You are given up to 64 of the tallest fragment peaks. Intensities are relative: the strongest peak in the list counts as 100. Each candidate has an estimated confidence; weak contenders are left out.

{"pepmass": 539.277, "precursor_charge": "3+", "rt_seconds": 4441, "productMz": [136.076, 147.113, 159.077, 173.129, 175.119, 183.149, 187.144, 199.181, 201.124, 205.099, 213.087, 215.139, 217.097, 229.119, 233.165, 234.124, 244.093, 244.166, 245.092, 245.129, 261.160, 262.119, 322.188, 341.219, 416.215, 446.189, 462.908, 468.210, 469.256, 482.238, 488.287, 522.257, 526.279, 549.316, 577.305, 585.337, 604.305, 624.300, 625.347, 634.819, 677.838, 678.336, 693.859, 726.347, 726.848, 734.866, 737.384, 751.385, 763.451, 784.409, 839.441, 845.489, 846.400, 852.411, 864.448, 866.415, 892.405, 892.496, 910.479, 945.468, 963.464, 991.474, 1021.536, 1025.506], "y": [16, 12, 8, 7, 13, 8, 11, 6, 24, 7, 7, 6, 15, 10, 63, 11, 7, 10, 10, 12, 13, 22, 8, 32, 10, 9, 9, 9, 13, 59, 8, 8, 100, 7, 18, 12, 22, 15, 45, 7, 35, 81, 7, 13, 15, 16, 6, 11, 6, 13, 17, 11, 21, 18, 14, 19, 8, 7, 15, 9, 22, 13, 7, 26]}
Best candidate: FISDKDAS[+27.9949]VVGFFR, probability 90%
Mods: formylation on S8
Calculated monoisotopic mass: 1614.8042 Da
Bonds covered: 12 of 13
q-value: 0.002
Precursor neutral mass: 1614.809 Da
Residues whose order the peaks leave open: F1-I2
Peak annotations: y1 at 175.119 | y2 at 322.188 | y3 at 469.256 | y4 at 526.279 | y5 at 625.347 | y7 at 839.441 | y8 at 910.479 | y9 at 1025.506 | y10(2+) at 577.305 | y11(2+) at 634.819 | y12(2+) at 678.336 | b2 at 261.160 | b8 at 892.405 | b9 at 991.474 | a2 at 233.165 | int(IS-28) at 173.129 | int(IS) at 201.124 | int(GF) at 205.099 | int(SDKD) at 446.189

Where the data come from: Organism(s): Cricetulus griseus. enzyme=trypsin. Fragment spectra were generated by HCD and measured on Orbitrap Eclipse.